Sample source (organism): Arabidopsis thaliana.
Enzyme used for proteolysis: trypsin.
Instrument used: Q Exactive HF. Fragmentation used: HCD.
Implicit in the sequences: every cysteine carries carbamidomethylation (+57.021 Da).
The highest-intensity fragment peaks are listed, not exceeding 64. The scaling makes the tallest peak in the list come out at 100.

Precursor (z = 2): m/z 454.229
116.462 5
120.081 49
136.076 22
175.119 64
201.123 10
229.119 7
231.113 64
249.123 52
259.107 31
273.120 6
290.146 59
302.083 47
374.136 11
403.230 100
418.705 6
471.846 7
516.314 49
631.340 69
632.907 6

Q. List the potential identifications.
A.
1. EFDLIDR (confidence 0.95)

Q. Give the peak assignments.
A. 175.12: y(1), 290.15: y(2), 403.23: y(3), 516.31: y(4), 631.34: y(5), 273.12: y(2)-NH3, 259.11: b(2)-H2O, 374.14: b(3)-H2O, 249.12: a(2), 201.12: internal-DL-CO, 229.12: internal-DL, 120.08: imm F

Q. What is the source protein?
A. Peroxidase 57 (PER57, Q43729), residues 94 to 100.